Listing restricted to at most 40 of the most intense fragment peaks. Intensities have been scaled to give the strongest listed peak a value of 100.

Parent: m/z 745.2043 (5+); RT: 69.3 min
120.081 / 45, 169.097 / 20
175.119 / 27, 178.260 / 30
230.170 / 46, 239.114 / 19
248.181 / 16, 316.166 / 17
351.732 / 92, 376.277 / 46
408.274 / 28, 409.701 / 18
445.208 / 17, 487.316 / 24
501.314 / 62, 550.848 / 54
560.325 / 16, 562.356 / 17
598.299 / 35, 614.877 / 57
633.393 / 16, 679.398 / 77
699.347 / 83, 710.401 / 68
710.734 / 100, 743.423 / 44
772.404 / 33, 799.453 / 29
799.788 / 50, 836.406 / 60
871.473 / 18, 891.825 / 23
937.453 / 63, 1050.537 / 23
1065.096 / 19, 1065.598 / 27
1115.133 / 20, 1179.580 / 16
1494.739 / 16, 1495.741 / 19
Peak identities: 175.119 is y1 +R | 598.299 is y4 +FFE | 699.347 is y5 +T | 836.406 is y6 +H | 937.453 is y7 +T | 1050.537 is y8 +I | 1179.580 is y9 +E | 1494.739 is y12 +PAF | 351.732 is b2^2 +(+229.16)-K(+229.16)D | 408.274 is b3^2 +I | 501.314 is b4^2 +W | 550.848 is b5^2 +V | 614.877 is b6^2 +Q | 679.398 is b7^2 +E | 1065.096 is b12^2 | 710.401 is b12^3 | 743.423 is b13^3 +V | 799.453 is b15^3 +PA | 409.701 is y6-H2O^2 | 169.097 is int. PA | 239.114 is int. TH | 316.166 is int. PAF | 445.208 is int. PAFE | 560.325 is int. DSK(+229.16) | 772.404 is int. PDSK(+229.16)D | 871.473 is int. PDSK(+229.16)DV | 120.081 is F immonium | 230.170 is intact tag | 710.734 is b12^3 isotope | 799.788 is b15^3 isotope | 1065.598 is b12^2 isotope | 1495.741 is y12 isotope
ID: (+229.16)-K(+229.16)DIWVQEPDSK(+229.16)DVPAFEITHTFFER - very high
Modifications: a TMT 6/10/11-plex tag on the N-terminus, a TMT 6/10/11-plex tag on K1 and a TMT 6/10/11-plex tag on K11 | Formula: C164[13C]12H264N37[15N]3O48 | Monoisotopic mass: 3720.9760 Da | Error: +2.4 ppm | Bonds covered: 16 of 24 | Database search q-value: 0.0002 | Observed mass: 3720.985 Da | Order taken from the database: K1-D2, P8-D12, P14-A15, F22-E24

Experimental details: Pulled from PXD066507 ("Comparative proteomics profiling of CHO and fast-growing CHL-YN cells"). The sample comes from Cricetulus griseus. Proteolytic enzyme: trypsin. The fragmentation method was HCD, and the measurements were made on Orbitrap Fusion Lumos.